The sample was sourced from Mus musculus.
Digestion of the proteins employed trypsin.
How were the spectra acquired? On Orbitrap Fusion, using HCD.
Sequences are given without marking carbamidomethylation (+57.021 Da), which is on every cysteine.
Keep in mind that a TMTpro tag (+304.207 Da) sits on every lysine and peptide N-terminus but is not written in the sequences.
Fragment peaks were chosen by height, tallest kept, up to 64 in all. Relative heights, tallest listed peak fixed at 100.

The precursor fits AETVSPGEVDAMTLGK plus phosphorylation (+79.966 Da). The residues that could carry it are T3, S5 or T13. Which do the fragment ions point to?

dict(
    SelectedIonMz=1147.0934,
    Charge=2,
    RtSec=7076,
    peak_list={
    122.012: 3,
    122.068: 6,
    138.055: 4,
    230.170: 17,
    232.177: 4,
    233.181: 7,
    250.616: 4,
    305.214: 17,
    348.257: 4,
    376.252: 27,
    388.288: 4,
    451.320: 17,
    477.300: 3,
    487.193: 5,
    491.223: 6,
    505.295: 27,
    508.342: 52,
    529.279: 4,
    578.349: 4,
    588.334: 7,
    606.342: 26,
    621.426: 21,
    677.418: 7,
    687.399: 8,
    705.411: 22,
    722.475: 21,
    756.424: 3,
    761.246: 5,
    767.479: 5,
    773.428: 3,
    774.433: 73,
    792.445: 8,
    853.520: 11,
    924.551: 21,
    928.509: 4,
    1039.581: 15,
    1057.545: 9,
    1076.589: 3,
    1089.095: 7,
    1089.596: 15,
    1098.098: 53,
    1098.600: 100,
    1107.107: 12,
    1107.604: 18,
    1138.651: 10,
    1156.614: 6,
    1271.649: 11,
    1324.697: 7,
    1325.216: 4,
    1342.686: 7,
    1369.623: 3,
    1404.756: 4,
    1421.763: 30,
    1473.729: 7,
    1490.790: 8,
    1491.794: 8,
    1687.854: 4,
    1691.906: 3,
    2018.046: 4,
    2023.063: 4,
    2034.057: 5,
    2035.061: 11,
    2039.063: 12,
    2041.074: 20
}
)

The ion evidence from b3 at 606.342 and b4 at 705.411 matches a modified S5 and not a modification on T3. Judged by y4 at 722.475, y6 at 924.551 and y11 at 1421.763, the fit is to S5 and not to T13. Answer: S5 (AETVS[+79.9663]PGEVDAMTLGK).

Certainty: 99%
Matched peaks: 1098.600 (prec-H3PO4++ isotope) | 774.433 (b5-H3PO4) | 1098.098 (prec-H3PO4++) | 508.342 (y2) | 1421.763 (y11) | 505.295 (b2) | 376.252 (b1) | 606.342 (b3) | 705.411 (b4) | 621.426 (y3) | 924.551 (y6) | 722.475 (y4) | 451.320 (y1) | 305.214 (cleaved tag) | 1039.581 (y7) | 1271.649 (b10-H3PO4) | 853.520 (y5) | 1138.651 (y8) | 1057.545 (b8-H3PO4) | 1491.794 (y12-H3PO4 isotope) | 1490.790 (y12-H3PO4) | 687.399 (b4-H2O) | 1342.686 (b11-H3PO4) | 677.418 (a4) | 1473.729 (b12-H3PO4) | 588.334 (b3-H2O) | 1156.614 (b9-H3PO4) | 348.257 (a1) | 928.509 (b7-H3PO4) | 578.349 (a3) | 1369.623 (b10) | 477.300 (a2)